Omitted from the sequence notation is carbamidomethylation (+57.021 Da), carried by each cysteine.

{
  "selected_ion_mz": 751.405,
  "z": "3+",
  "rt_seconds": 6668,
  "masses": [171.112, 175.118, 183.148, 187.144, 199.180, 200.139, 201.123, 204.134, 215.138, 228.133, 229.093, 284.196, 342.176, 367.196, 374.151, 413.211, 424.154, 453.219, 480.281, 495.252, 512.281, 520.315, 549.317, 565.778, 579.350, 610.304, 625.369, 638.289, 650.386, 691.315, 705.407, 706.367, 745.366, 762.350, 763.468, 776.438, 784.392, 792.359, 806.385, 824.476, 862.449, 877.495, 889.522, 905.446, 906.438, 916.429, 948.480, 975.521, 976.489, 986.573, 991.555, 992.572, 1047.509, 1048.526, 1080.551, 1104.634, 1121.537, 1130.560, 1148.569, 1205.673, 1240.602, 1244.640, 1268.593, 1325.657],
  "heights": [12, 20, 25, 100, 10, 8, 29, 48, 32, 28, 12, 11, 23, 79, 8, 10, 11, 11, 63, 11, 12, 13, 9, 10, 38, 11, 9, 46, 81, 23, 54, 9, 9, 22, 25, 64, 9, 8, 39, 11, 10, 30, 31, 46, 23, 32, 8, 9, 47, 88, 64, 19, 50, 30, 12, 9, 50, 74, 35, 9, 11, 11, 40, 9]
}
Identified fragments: {"204.134": "y2 +GK", "367.196": "y3 +Y", "480.281": "y4 +L", "579.350": "y5 +V", "650.386": "y6 +A", "763.468": "y7 +L", "991.555": "y9 +NN", "1104.634": "y10 +L", "1205.673": "y11 +T", "215.138": "b2 +TL", "638.289": "b6", "806.385": "b8 +PA", "905.446": "b9 +V", "976.489": "b10 +A", "1047.509": "b11 +A", "1148.569": "b12 +T", "745.366": "b15++ +LNN", "1130.560": "b12-H2O", "565.778": "b12-H2O++", "1244.640": "b13-NH3", "187.144": "a2", "171.112": "int(LG)", "200.139": "int(LN-CO)", "228.133": "int(LN)", "229.093": "int(NN)", "284.196": "int(LAV)", "342.176": "int(LNN)", "413.211": "int(NNLA)", "424.154": "int(GNDH)"}
Leading candidate: TLGNDHPAVAATLNNLAVLYGK - near certain, 99%
PTMs: none; Elemental formula: C100H162N28O31; Theoretical neutral mass: 2251.1961 Da; Backbone bonds with an ion: 14 of 21; From protein: Kinesin light chain (MEDL_11661, A0A8S3QPN7); Organism: Mytilus edulis; Observed mass: 2251.193 Da; Residues whose order the peaks leave open: T1-L2, G3-H6, P7-A8, G21-K22

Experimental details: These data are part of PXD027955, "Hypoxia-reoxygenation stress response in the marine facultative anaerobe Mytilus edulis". Sample species: Mytilus edulis. Sample conditions: material: digestive gland mitochondria; extract: phosphoprotein enrichment; treatment: normoxic control. Proteolysis: trypsin. The instrument was Q Exactive.